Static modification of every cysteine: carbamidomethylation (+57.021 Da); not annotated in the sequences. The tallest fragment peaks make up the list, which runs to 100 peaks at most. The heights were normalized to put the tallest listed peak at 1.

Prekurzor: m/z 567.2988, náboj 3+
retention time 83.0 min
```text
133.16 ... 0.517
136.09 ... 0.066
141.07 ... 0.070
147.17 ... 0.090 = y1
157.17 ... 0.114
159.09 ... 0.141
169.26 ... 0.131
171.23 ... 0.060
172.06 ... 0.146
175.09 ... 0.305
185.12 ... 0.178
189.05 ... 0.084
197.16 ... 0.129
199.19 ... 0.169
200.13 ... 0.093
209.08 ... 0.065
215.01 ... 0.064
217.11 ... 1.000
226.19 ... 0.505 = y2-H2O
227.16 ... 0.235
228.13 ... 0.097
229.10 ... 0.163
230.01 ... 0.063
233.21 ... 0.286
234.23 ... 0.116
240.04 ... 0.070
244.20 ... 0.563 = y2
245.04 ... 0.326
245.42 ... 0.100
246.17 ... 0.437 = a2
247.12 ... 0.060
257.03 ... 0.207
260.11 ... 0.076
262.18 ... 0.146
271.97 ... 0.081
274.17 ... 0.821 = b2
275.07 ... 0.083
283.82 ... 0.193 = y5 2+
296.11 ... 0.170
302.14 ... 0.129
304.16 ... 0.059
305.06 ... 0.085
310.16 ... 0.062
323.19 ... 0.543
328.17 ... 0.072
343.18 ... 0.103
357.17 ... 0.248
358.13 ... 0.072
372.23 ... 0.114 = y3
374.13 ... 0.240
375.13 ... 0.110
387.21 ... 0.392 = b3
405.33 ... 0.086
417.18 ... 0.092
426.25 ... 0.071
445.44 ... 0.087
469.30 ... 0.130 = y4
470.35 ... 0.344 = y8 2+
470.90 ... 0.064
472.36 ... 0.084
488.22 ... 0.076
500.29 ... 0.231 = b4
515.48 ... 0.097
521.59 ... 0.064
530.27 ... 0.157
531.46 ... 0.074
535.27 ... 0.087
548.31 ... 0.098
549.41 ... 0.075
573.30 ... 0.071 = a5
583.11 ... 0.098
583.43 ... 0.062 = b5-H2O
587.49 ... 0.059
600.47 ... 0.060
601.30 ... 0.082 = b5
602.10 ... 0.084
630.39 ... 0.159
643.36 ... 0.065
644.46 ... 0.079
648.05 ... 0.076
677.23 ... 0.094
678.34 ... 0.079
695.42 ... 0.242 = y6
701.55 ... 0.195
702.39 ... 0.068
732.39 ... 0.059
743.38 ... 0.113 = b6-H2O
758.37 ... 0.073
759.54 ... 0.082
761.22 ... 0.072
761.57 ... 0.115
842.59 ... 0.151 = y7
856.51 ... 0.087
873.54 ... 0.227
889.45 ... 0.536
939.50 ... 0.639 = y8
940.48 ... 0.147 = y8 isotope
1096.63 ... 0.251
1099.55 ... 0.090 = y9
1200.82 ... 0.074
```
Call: LCILTCPFEPPKPK
Probability: 99%
Mods: only the fixed ones
Monoisotopic mass: 1698.8837 Da
Mass error: -5.4 ppm
Backbone bonds with an ion: 12 of 13
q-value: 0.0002
Observed mass: 1698.875 Da

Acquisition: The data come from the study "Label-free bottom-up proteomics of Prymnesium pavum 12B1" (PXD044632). Organism: Prymnesium parvum. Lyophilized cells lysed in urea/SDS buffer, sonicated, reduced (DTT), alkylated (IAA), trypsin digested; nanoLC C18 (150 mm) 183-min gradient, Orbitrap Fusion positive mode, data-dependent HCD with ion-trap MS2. Sample conditions: strain: 12B1; material: lyophilized cell pellet; extract: tryptic peptides (urea/SDS lysate). Protein digestion was performed with trypsin. Instrument: Orbitrap Fusion, HCD. Fragment tolerance: 0.5 m/z.